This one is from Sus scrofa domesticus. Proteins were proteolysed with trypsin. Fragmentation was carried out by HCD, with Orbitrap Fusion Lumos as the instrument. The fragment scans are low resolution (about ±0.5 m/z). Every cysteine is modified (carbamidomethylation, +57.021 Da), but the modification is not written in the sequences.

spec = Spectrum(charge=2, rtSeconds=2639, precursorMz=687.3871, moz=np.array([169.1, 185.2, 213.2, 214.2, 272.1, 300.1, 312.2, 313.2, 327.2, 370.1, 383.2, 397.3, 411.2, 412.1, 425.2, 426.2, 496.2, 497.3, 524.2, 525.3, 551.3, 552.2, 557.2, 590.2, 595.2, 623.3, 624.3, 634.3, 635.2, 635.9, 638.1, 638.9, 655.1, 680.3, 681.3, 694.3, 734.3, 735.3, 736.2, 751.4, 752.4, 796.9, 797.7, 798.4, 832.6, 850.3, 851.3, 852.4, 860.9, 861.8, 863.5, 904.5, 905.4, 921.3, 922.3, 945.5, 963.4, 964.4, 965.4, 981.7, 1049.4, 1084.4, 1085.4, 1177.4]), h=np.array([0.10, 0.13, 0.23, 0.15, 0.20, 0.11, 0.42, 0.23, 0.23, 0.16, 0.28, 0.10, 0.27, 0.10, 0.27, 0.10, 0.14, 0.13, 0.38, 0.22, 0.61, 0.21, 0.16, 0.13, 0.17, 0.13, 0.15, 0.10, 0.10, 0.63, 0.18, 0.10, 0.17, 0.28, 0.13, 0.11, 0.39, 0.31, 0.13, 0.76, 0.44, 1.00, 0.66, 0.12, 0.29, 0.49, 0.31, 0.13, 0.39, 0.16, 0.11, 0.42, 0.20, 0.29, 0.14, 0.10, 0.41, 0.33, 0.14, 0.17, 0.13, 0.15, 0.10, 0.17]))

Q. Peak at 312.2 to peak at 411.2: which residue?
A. Observed difference: 99.0. Matching residue: valine (V). Residue mass: 99.1.

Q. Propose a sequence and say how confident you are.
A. VPDVLVAEPPTAR(+10.01)
Reliability: confident

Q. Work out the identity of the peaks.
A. 169.1 a2, 185.2 y1, 312.2 b3, 383.2 a4, 411.2 b4, 412.1 b4 iso1, 496.2 a5, 524.2 b5, 551.3 y5, 552.2 y5 iso1, 623.3 b6, 638.1 y12++, 680.3 y6, 681.3 y6 iso1, 694.3 b7, 734.3 y7-NH3, 751.4 y7, 752.4 y7 iso1, 850.3 y8, 851.3 y8 iso1, 945.5 y9-H2O, 963.4 y9, 964.4 y9 iso1

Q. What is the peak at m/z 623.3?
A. The peak at m/z 623.3 belongs to b6, i.e. the first 6 residues (VPDVLV), charge 1+.